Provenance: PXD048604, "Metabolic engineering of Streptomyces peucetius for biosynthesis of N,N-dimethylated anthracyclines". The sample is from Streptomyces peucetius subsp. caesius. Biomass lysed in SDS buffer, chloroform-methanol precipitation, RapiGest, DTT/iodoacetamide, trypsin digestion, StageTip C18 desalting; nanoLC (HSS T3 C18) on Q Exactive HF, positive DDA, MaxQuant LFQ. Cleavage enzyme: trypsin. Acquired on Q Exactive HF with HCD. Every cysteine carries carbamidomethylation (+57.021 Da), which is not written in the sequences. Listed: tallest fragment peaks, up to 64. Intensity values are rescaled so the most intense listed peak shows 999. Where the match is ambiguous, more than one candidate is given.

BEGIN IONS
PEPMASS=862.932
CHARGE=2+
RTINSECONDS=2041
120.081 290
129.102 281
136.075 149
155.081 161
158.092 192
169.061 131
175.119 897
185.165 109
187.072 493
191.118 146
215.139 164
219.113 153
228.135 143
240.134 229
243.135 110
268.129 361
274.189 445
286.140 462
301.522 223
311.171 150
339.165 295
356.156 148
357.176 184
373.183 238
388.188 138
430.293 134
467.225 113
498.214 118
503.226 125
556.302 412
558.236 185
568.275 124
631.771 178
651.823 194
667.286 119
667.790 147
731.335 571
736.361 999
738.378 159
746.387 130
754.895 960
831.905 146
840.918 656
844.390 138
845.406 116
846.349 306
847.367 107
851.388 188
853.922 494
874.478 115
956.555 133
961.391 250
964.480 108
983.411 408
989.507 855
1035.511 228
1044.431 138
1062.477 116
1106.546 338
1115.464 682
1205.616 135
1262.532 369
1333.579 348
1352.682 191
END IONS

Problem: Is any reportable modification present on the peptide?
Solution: No, none.

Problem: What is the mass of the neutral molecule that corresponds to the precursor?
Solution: 1723.849 Da, from (m/z − 1.00728) × 2.

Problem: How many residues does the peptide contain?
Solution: 16 amino acid residues.

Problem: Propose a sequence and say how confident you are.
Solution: TDRFVAAIDQGTTSSR
Est. probability: 99%
Other possibilities: none close

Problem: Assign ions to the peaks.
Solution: 175.119 y1, 736.361 y7, 851.388 y8, 964.480 y9, 1035.511 y10, 1106.546 y11, 1205.616 y12, 1352.682 y13, 754.895 y14 2+, 373.183 b3, 874.478 b8, 989.507 b9, 158.092 y1-NH3, 746.387 y14-NH3 2+, 356.156 b3-NH3, 503.226 b4-NH3, 853.922 parent-H2O 2+, 357.176 internal IDQ, 120.081 Imm-F

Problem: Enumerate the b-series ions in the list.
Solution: b3, b8 and b9.

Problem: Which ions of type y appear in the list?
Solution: y1, y7, y8, y9, y10, y11, y12, y13 and y14.